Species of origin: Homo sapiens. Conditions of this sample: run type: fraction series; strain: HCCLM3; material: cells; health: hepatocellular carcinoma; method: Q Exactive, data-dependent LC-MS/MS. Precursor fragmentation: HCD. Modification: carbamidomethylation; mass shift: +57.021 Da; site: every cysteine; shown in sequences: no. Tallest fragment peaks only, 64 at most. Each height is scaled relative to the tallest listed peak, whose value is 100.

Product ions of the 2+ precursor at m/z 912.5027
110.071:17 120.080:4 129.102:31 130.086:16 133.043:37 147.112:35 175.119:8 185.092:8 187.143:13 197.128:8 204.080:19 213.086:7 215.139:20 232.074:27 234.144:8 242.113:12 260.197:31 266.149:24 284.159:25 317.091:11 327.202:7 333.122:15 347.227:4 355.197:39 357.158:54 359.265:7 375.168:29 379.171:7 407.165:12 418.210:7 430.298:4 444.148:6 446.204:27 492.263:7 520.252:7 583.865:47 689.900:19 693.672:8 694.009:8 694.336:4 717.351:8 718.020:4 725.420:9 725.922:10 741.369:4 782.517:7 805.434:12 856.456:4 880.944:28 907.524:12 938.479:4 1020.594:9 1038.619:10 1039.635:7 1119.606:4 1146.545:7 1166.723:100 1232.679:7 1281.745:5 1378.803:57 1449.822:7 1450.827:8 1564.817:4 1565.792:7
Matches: {"LTCAPDPSTVRPVAVLK": 0.99}
Theoretical neutral mass: 1822.9975 Da | Explained intensity: 67% | Protein match: Leukocyte receptor cluster member 8 (LENG8, Q96PV6) | Location: 564-580 | Organism: Homo sapiens | Neutral mass: 1822.991 Da
Annotation: 147.112 is y1, 260.197 is y2, 359.265 is y3, 430.298 is y4, 782.517 is y7, 1166.723 is y11, 583.865 is y11^2, 1281.745 is y12, 1378.803 is y13, 689.900 is y13^2, 1449.822 is y14, 725.420 is y14^2, 805.434 is y15^2, 215.139 is b2, 375.168 is b3, 446.204 is b4, 1564.817 is b15, 129.102 is y1-H2O, 130.086 is y1-NH3, 197.128 is b2-H2O, 357.158 is b3-H2O, 187.143 is a2, 418.210 is a4, 185.092 is PS internal, 204.080 is CA-CO internal, 213.086 is PD internal, 232.074 is CA internal, 333.122 is TCA internal, 133.043 is Imm-C(cam), 725.922 is y14^2+i, 1450.827 is y14+i